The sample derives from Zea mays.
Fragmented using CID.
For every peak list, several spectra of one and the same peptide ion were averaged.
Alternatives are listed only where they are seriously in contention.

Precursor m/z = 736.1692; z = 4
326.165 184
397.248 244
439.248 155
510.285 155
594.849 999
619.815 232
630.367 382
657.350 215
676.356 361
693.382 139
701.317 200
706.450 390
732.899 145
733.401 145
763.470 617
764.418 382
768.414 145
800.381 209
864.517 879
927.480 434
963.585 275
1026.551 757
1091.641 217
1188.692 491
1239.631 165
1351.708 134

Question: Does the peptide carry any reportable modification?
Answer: None.

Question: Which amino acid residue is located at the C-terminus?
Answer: The residue is lysine (K).

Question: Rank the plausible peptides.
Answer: IIDITHAYVPDLLAFAPGAVTGPLVHLK, near certain

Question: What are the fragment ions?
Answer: [(326.165, "int PDL"), (397.248, "y3"), (439.248, "int PDLL"), (510.285, "int PDLLA"), (594.849, "y12^2+"), (619.815, "b11^2+"), (630.367, "y13^2+"), (657.350, "int PDLLAF"), (676.356, "b12^2+"), (693.382, "b6"), (706.450, "y6"), (732.899, "b13^2+"), (733.401, "b13^2+ isotope"), (763.470, "y7"), (764.418, "b7"), (768.414, "b14^2+"), (864.517, "y8"), (927.480, "b8"), (963.585, "y9"), (1026.551, "b9"), (1091.641, "y11"), (1188.692, "y12"), (1351.708, "b12")]

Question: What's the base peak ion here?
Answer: What appears at m/z 594.849 is y12^2+, namely the last 12 residues (PGAVTGPLVHLK), charge 2+.

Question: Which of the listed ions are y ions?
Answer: y3, y6, y7, y8, y9, y11, y12 and y13.